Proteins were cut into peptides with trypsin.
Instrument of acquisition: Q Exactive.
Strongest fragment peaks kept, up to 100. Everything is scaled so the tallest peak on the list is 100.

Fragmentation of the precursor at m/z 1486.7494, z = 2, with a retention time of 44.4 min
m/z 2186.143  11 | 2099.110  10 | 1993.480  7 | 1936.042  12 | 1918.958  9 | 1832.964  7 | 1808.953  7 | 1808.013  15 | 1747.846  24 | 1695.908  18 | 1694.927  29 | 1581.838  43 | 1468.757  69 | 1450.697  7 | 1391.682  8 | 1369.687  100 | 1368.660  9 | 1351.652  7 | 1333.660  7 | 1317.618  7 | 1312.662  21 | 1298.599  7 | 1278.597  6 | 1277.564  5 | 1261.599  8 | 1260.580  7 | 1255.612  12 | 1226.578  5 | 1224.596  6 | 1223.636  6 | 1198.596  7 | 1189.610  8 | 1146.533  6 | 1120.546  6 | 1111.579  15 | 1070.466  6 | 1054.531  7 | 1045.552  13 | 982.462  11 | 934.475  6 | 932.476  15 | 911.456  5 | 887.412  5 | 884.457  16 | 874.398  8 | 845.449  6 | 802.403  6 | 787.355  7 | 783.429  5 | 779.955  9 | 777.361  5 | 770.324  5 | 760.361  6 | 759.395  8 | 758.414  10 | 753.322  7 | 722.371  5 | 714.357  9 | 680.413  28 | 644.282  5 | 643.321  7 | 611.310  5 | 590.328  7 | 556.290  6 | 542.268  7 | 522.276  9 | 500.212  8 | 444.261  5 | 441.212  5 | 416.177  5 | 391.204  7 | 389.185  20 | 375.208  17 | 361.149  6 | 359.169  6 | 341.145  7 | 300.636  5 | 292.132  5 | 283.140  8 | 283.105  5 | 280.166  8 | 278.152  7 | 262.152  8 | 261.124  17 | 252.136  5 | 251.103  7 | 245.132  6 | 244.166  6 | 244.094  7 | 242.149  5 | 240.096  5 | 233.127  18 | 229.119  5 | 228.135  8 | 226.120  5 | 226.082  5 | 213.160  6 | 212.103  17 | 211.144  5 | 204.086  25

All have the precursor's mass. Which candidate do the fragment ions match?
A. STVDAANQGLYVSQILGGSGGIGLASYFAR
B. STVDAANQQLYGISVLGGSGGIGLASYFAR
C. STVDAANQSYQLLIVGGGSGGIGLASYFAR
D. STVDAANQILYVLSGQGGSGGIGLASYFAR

C

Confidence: confident
Identified fragments: internal GGI (228.135), internal GLA (242.149), y4 (556.290), y5 (643.321), y6 (714.357), b8-NH3 (770.324), b8 (787.355), b9 (874.398), y8 (884.457), y11 (1111.579), b12-H2O (1260.580), b12 (1278.597), y14 (1312.662), y15 (1369.687), b13 (1391.682), y16 (1468.757), y17 (1581.838), y18 (1694.927), y19 (1808.013), b20 (1918.958), y20 (1936.042), y21 (2099.110), y22 (2186.143)